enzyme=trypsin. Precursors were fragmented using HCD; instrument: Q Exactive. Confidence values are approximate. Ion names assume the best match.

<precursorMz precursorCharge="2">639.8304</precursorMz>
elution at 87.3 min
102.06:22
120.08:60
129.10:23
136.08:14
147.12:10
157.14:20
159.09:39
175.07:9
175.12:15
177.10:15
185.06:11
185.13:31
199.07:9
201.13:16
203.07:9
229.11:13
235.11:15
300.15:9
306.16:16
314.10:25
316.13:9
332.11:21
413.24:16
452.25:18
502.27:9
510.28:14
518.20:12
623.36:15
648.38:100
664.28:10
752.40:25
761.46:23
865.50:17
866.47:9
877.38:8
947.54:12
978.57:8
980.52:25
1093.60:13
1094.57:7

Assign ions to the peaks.
imm E 102.06
imm F 120.08
y1-H2O 129.10
y1 147.12
imm W 159.09
a2 175.07
b2-H2O 185.06
y2-NH3 201.13
b2 203.07
int SF 235.11
b3-H2O 314.10
b3 332.11
y4 452.25
int PVSFA 502.27
b4 518.20
y6 648.38
y7 761.46
y8 947.54

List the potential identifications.
DSEWIPVSFAK
Match probability: 0.99